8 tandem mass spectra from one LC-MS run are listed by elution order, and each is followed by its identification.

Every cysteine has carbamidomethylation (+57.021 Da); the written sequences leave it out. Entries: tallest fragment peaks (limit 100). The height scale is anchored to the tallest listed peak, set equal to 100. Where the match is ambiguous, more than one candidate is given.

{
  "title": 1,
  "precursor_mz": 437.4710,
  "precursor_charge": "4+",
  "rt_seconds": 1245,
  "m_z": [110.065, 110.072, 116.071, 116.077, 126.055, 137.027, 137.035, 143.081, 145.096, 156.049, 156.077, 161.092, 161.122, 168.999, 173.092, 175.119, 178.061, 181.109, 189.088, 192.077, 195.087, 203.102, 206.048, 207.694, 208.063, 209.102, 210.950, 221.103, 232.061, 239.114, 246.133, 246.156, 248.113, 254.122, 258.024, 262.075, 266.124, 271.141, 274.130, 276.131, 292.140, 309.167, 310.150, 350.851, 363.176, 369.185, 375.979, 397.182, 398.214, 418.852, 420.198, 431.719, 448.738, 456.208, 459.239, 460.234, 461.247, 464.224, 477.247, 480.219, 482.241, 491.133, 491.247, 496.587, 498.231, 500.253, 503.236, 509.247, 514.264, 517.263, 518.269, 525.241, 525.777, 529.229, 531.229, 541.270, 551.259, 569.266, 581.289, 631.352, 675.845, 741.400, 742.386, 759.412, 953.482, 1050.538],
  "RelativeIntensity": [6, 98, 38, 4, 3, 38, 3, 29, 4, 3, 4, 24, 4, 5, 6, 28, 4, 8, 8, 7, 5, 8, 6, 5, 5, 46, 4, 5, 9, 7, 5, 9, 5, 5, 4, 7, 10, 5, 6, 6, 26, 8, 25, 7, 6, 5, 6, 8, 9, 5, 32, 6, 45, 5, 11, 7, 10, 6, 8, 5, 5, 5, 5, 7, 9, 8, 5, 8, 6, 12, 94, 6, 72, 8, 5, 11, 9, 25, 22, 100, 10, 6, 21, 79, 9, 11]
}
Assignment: STAHTAQPGHQLGNTAR
Reliability: 99%
Bonds covered: 14 of 16
Annotated peaks:
y6: 631.35
imm(H): 110.07
y5: 518.27
y7: 759.41
y10 2+: 525.78
internal AH: 209.10
y8 2+: 448.74
internal QPGH: 420.20
y1: 175.12
internal PGH: 292.14
b6: 569.27
internal TAH: 310.15
a2: 161.09
y11-NH3 2+: 581.29
y7-NH3: 742.39
y10-NH3 2+: 517.26
y10: 1050.54
a6: 541.27
y4: 461.25
internal HQ: 266.12
y13 2+: 675.85
b6-H2O: 551.26
y2: 246.16
y9: 953.48
b5: 498.23
y9 2+: 477.25
internal AH-CO: 181.11
b2: 189.09
y5-H2O: 500.25
b4: 397.18
y10 3+: 350.85
y14 3+: 496.59
internal HT: 239.11
y7-H2O: 741.40
internal TA: 173.09
b6-H2O 2+: 276.13
b5-H2O: 480.22
internal HT-H2O: 221.10
internal GH: 195.09
internal TA-CO: 145.10

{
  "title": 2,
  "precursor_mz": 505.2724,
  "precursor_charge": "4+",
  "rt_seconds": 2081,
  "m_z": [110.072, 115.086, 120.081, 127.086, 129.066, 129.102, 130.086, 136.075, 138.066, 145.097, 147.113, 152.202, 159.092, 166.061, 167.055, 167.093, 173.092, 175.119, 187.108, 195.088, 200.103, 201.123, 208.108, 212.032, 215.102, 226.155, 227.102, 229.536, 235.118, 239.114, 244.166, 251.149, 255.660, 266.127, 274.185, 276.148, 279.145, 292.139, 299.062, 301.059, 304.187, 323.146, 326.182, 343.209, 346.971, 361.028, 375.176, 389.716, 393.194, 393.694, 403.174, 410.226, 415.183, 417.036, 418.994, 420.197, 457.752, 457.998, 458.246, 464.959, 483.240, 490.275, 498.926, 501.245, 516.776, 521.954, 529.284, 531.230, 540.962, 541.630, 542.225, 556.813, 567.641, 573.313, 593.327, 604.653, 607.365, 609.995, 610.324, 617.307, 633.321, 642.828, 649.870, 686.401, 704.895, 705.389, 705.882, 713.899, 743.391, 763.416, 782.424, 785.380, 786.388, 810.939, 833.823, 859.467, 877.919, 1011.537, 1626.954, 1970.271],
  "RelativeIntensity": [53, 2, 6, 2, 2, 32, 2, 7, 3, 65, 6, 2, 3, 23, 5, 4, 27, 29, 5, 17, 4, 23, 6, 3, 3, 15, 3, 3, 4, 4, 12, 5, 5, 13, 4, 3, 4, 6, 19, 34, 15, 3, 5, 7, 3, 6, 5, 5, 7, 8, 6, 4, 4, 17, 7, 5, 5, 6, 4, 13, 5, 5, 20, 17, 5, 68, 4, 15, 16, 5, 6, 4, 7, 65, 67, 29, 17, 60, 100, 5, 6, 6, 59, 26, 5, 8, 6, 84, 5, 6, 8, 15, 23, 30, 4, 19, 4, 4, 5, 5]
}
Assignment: TAQPGHQLGNTARPVFPAR
Reliability: 99%
Bonds covered: 11 of 18
Annotated peaks:
y13 2+: 713.90
y14 3+: 521.95
y11 2+: 593.33
a2: 145.10
y16 3+: 573.31
y12 2+: 649.87
imm(H): 110.07
y15 2+: 810.94
y1: 175.12
b2: 173.09
y6: 686.40
y16 2+: 859.47
internal GH: 195.09
y15 3+: 540.96
internal HQ: 266.13
y13-NH3 2+: 705.39
y14 2+: 782.42
y3: 343.21
imm(F): 120.08
internal PGH: 292.14
y13-H2O 2+: 704.90
y4: 490.28
internal QPGH: 420.20
y3-NH3: 326.18
internal AQ: 200.10
internal GH-CO: 167.09
internal GHQ: 323.15

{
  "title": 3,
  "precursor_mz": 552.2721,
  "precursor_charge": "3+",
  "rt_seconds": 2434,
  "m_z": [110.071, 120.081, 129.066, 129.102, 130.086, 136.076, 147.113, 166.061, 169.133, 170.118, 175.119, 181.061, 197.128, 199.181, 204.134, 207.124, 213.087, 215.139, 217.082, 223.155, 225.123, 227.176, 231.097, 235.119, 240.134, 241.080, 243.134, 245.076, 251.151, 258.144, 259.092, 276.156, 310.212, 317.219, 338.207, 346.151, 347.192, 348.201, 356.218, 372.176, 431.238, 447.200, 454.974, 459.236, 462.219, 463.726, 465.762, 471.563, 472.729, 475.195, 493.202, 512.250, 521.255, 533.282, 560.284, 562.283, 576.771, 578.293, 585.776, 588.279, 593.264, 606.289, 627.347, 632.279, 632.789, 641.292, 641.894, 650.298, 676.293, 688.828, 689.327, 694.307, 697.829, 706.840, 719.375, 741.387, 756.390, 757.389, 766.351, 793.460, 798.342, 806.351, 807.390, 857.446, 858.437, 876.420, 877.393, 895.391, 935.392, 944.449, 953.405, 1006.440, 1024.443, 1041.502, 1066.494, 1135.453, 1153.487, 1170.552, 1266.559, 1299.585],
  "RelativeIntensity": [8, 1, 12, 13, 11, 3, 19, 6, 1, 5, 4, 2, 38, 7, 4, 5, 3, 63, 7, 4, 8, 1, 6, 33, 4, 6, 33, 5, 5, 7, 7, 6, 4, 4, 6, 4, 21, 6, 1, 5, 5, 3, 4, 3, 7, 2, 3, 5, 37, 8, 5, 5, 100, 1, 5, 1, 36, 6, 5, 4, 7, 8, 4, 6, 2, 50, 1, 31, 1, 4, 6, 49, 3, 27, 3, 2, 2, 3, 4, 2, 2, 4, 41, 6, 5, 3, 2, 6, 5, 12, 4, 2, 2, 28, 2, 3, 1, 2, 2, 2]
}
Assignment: EIIEEPHITMDAEK
Reliability: 99%
Bonds covered: 12 of 13
Annotated peaks:
y9 2+: 521.26
a2: 215.14
y11-H2O 2+: 641.29
y6: 694.31
y7: 807.39
y8 2+: 472.73
y10-H2O 2+: 576.77
b2: 243.13
internal PH: 235.12
y11 2+: 650.30
y9: 1041.50
y12 2+: 706.84
y3: 347.19
y1: 147.11
y1-H2O: 129.10
y8: 944.45
y1-NH3: 130.09
imm(H): 110.07
b2-H2O: 225.12
y5: 593.26
y4: 462.22
internal II-CO: 199.18
internal EE: 259.09
y2-H2O: 258.14
b3-H2O: 338.21
internal EE-CO: 231.10
y2: 276.16
internal EE-H2O: 241.08
internal PHI: 348.20
internal PH-CO: 207.12
internal IEE: 372.18
internal EEPH: 493.20
internal HI: 251.15
y9-H2O 2+: 512.25
y12 3+: 471.56
y10 2+: 585.78
internal HI-CO: 223.16
y12-H2O 2+: 697.83
y11: 1299.59
y10: 1170.55
y8-H2O 2+: 463.73
internal II: 227.18
y6-H2O: 676.29
b3: 356.22

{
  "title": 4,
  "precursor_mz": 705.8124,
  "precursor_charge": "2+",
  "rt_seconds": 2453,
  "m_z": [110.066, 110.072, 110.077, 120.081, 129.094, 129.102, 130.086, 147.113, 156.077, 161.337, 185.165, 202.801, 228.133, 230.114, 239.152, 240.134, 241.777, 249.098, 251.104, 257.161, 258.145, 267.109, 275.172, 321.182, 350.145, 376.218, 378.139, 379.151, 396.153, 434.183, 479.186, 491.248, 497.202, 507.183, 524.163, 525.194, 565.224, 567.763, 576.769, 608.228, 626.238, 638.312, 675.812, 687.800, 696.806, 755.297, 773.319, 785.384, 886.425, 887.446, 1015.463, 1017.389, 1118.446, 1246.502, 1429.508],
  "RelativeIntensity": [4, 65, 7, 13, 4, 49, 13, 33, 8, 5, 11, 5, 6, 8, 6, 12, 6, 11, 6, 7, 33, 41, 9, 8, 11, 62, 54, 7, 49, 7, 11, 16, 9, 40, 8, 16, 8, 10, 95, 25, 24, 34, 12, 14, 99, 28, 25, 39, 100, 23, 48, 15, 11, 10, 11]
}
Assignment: EEHETFFDTQK
Reliability: 99%
Bonds covered: 9 of 10
Annotated peaks:
y7: 886.43
parent-H2O 2+: 696.81
y9 2+: 576.77
imm(H): 110.07
y3: 376.22
b3-H2O: 378.14
y1-H2O: 129.10
b3: 396.15
y8: 1015.46
internal EH: 267.11
b4-H2O: 507.18
y6: 785.38
y5: 638.31
y1: 147.11
y2-NH3: 258.15
b6-H2O: 755.30
b6: 773.32
b5-H2O: 608.23
b5: 626.24
y4: 491.25
b4: 525.19
b8-H2O: 1017.39
y1-NH3: 130.09
imm(F): 120.08
b9-H2O: 1118.45
internal EH-H2O: 249.10
b10-H2O: 1246.50
y9-H2O 2+: 567.76
a4: 497.20
y2: 275.17
internal TQ: 230.11
y2-H2O: 257.16

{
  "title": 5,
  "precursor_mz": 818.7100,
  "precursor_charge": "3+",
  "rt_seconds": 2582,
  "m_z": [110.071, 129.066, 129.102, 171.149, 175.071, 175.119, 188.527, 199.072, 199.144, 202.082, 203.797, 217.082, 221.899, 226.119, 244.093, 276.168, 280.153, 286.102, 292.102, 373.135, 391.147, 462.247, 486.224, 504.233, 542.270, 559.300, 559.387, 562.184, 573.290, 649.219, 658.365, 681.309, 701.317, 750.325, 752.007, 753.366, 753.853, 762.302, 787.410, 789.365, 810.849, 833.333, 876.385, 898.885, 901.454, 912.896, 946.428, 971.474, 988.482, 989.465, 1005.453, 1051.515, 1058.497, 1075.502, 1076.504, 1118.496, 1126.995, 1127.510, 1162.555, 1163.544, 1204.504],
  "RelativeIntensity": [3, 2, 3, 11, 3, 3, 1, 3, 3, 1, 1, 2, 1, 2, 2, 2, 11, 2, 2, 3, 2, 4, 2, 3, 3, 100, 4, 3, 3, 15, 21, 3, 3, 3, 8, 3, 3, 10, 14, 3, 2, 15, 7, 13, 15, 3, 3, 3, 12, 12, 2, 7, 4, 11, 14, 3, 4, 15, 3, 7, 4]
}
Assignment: SSDTLKEDLSSESSSNEVPWTR
Reliability: 99%
Bonds covered: 17 of 21
Annotated peaks:
y4: 559.30
y5: 658.37
y7: 901.45
y6: 787.41
b10: 1076.50
b17 2+: 898.89
b9: 989.47
y8: 988.48
y4 2+: 280.15
y9: 1075.50
b8: 876.39
b11: 1163.54
y3: 462.25
b10-H2O: 1058.50
y10: 1162.56
b4-H2O: 373.14
b9-H2O: 971.47
internal DT-H2O: 199.07
b13-H2O 2+: 681.31
y1: 175.12
b2: 175.07
b5: 504.23
y4-NH3: 542.27
internal NE: 244.09
b5-H2O: 486.22
b4: 391.15
y2: 276.17
internal DT: 217.08
internal SN: 202.08

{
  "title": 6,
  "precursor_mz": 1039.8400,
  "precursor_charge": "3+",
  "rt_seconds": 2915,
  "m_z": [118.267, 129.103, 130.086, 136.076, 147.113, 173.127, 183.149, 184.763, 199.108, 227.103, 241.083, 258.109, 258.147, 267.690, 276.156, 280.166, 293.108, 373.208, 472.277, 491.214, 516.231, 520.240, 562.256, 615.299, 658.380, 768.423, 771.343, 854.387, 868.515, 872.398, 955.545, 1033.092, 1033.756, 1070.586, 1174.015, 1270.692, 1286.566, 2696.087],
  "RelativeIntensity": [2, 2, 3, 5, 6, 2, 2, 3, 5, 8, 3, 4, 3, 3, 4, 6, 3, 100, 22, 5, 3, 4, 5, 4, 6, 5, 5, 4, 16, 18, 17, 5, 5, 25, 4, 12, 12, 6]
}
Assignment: QEPSISETPSETPTYEASLDSPISVVPEK
Reliability: 90%
Bonds covered: 13 of 28
Annotated peaks:
y3: 373.21
y10: 1070.59
y4: 472.28
b8: 872.40
y9: 955.55
y8: 868.52
b12: 1286.57
y12: 1270.69
internal EP: 227.10
y1: 147.11
y6: 658.38
b7: 771.34
internal TP: 199.11
internal PTYE: 491.21
imm(Y): 136.08
internal PSISET: 615.30
y2: 276.16
b8-H2O: 854.39
b2: 258.11
y1-NH3: 130.09
b2-NH3: 241.08
y2-H2O: 258.15
y1-H2O: 129.10

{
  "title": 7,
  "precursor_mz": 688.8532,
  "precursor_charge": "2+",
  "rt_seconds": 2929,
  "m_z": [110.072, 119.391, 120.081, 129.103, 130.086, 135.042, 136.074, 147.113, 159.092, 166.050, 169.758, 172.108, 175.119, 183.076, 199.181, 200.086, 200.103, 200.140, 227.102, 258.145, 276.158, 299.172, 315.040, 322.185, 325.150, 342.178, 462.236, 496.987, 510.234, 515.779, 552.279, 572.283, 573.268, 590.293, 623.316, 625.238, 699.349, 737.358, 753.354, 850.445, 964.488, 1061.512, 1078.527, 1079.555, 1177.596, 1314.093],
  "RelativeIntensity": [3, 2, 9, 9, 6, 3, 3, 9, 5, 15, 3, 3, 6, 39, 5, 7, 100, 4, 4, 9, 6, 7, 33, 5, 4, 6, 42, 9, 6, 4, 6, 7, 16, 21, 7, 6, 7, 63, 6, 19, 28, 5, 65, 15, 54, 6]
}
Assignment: AQVNNLFQWEK
Reliability: 99%
Bonds covered: 9 of 10
Annotated peaks:
b2: 200.10
y8: 1078.53
y5: 737.36
y9: 1177.60
y3: 462.24
b2-NH3: 183.08
y7: 964.49
y4: 590.29
y6: 850.45
y4-NH3: 573.27
y1-H2O: 129.10
y1: 147.11
y2-H2O: 258.15
imm(F): 120.08
b3: 299.17
y4-H2O: 572.28
b6-NH3: 623.32
y2: 276.16
b5-NH3: 510.23
y1-NH3: 130.09
internal QVN: 342.18
y8-NH3: 1061.51
imm(W): 159.09
a2: 172.11

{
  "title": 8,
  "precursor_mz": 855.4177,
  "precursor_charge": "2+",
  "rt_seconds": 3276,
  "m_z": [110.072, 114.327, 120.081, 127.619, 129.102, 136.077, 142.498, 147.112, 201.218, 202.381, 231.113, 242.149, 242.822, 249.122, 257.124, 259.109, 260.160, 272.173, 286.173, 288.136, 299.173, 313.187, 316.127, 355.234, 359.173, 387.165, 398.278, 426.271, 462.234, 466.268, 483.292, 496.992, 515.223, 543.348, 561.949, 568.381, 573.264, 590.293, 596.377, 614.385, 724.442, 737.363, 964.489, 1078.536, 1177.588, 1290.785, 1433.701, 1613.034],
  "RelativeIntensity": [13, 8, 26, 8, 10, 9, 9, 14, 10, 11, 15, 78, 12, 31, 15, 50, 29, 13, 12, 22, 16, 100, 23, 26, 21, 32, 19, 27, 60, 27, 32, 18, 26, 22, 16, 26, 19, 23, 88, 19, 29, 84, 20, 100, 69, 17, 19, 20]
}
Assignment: EFGAQVNNLFQWEK
Reliability: 99%
Bonds covered: 8 of 13
Annotated peaks:
y8: 1078.54
y5: 737.36
y9: 1177.59
y3: 462.23
b2-H2O: 259.11
b4-H2O: 387.17
a2: 249.12
imm(F): 120.08
b5-H2O: 515.22
y4: 590.29
b3-H2O: 316.13
y7: 964.49
y12: 1433.70
y4-NH3: 573.26
internal AQV: 299.17
internal GAQ: 257.12
y1: 147.11
y1-H2O: 129.10

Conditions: The sample under study is from Homo sapiens. MS2 fragmentation method: HCD.